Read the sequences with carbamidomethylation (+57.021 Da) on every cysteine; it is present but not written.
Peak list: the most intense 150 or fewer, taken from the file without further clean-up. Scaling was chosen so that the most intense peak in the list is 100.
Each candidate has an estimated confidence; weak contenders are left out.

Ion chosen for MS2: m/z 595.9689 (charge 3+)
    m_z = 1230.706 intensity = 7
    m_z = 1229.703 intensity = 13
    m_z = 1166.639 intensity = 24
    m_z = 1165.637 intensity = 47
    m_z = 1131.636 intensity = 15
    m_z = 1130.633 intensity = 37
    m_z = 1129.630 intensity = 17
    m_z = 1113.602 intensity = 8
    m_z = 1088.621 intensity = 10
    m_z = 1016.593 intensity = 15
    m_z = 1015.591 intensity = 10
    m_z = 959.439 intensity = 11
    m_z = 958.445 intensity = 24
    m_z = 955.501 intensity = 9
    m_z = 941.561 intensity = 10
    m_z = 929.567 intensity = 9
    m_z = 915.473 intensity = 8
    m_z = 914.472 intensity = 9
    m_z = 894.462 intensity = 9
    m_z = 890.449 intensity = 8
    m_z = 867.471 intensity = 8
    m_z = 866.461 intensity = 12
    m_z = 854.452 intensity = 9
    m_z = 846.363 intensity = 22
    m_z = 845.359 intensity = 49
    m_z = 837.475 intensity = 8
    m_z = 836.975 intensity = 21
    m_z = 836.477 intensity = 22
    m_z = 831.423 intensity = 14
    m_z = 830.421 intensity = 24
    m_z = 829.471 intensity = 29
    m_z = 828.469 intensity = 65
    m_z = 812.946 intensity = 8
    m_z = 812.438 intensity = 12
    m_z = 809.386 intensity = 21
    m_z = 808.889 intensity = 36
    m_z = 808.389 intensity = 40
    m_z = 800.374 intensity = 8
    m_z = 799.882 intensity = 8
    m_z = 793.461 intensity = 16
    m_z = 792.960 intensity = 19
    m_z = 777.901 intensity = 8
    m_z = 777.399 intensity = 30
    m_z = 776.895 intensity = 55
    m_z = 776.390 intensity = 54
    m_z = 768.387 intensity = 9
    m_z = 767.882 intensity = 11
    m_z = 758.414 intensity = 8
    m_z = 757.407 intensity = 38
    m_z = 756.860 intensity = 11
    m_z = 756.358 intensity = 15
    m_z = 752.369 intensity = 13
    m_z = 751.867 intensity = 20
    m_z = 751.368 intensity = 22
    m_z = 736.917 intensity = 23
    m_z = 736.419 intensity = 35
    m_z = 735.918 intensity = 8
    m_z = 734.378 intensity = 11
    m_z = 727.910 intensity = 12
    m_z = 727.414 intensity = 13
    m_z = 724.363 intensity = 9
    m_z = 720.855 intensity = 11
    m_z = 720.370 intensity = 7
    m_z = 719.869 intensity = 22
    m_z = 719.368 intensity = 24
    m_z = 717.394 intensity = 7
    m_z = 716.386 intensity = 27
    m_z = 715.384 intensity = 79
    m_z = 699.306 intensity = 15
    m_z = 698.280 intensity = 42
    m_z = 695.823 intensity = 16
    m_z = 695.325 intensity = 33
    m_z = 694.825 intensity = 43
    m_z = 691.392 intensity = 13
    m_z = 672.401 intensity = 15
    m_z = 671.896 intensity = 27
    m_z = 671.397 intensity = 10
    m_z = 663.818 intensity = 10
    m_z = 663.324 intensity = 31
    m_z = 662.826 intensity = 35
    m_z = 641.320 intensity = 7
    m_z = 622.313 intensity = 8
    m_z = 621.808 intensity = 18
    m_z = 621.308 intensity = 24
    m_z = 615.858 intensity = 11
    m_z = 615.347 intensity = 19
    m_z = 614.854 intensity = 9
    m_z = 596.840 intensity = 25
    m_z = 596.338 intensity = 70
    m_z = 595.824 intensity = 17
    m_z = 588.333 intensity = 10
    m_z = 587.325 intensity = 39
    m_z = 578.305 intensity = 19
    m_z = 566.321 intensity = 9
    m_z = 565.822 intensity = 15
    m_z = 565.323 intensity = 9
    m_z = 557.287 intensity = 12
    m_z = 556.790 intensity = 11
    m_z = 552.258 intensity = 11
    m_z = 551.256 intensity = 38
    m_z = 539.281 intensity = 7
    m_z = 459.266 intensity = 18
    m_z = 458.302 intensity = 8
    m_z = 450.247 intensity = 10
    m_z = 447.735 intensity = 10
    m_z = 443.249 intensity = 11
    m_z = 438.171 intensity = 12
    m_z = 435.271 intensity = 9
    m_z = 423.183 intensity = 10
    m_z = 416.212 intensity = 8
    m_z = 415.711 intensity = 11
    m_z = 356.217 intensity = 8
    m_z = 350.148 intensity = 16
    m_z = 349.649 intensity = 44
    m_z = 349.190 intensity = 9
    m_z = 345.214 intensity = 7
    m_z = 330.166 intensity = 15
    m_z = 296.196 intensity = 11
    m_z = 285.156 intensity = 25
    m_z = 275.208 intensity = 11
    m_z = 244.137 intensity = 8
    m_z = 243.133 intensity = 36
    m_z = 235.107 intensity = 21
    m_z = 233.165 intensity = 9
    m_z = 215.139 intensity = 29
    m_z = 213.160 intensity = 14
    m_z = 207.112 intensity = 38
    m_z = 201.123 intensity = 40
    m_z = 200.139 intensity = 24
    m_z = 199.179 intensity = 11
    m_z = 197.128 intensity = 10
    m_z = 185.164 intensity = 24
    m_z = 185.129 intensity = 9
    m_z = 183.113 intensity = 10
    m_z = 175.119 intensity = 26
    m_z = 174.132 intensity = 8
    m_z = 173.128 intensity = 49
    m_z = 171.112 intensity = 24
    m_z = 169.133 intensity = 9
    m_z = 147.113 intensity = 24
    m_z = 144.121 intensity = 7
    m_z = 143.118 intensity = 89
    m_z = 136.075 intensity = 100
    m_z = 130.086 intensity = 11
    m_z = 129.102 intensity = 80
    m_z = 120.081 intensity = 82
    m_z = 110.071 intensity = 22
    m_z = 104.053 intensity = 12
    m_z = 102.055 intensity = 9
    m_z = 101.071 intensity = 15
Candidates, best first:
#1 HDANIM[+15.9949]FLIQQANVR: 0.90
Modified residues: oxidation on M6
Molecular formula: C77H124N24O23S
Monoisotopic mass: 1784.8992 Da
Precursor error: -8.0 ppm
Share of listed intensity explained: 22%
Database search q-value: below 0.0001
Neutral mass: 1784.885 Da
Order taken from the database: H1-N4, A12-V14
Matched peaks: 175.119 -> y1; 459.266 -> y4; 587.325 -> y5; 715.384 -> y6; 828.469 -> y7; 1088.621 -> y9; 438.171 -> b4; 551.256 -> b5; 349.649 -> b6²⁺; 845.359 -> b7; 423.183 -> b7²⁺; 958.445 -> b8; 285.156 -> int. ANV; 101.071 -> imm(Q); 104.053 -> imm(M); 110.071 -> imm(H); 120.081 -> imm(F); 350.148 -> b6²⁺+i; 552.258 -> b5+i; 588.333 -> y5+i; 716.386 -> y6+i; 717.394 -> y6+2i; 829.471 -> y7+i; 846.363 -> b7+i

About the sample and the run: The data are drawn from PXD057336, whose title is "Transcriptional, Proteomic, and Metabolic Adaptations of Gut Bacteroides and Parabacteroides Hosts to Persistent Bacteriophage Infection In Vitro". Proteolytic enzyme: trypsin. Precursors were fragmented using HCD; instrument: Orbitrap Exploris 480.